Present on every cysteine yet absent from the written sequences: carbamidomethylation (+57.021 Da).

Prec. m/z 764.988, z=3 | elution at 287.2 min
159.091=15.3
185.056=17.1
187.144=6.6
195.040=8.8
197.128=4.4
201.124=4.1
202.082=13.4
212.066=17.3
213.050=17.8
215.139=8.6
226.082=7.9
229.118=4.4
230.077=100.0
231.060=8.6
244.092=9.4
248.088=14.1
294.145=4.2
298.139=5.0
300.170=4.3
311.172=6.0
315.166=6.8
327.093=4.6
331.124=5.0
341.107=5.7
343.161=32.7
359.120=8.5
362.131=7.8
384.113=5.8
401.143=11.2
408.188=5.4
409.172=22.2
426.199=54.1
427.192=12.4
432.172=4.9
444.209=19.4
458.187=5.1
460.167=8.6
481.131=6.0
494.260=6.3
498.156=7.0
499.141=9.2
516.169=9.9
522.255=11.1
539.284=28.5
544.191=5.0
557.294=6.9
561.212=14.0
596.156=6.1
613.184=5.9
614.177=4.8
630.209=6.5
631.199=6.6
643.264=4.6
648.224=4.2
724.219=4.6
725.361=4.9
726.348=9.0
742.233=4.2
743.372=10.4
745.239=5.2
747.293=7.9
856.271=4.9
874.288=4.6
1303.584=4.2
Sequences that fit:
  DNLTLWTTDNEVENDGNNDN (confidence 0.90)
Share of listed intensity explained: 72% | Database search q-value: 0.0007 | Protein match: 14-3-3 domain-containing protein (TRIADDRAFT_63361, B3S468) | Location: 227-246 | Precursor neutral mass: 2291.942 Da | Residues whose order the peaks leave open: D1-N2, T7-E11, V12-N14, D15-N17, D19-N20
Ion assignments:
mz,ion
248.088,y_2 +DN
362.131,y_3 +N
648.224,y_6 +DGN
230.077,b_2 +DN
343.161,b_3 +L
444.209,b_4 +T
557.294,b_5 +L
743.372,b_6 +W
1303.584,b_11
231.060,y_2-NH3
516.169,y_5-NH3
630.209,y_6-H2O
631.199,y_6-NH3
745.239,y_7-NH3
874.288,y_8-NH3
212.066,b_2-H2O
213.050,b_2-NH3
426.199,b_4-H2O
539.284,b_5-H2O
725.361,b_6-H2O
726.348,b_6-NH3
202.082,a_2
315.166,a_3
187.144,int. LT-CO
197.128,int. LT-H2O
201.124,int. EV-CO
215.139,int. LT
226.082,int. NE-H2O
229.118,int. EV
244.092,int. NE
300.170,int. LW
331.124,int. TDN
341.107,int. DNE-H2O
359.120,int. DNE
401.143,int. NDGN
432.172,int. TTDN
458.187,int. DNEV
460.167,int. TDNE
159.091,Imm-W

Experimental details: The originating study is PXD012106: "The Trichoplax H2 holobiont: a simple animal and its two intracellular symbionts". Sample: Trichoplax sp. H2. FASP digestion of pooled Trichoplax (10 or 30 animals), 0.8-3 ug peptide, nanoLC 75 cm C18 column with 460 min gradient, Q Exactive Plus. Digest: trypsin. Precursor fragmentation: HCD.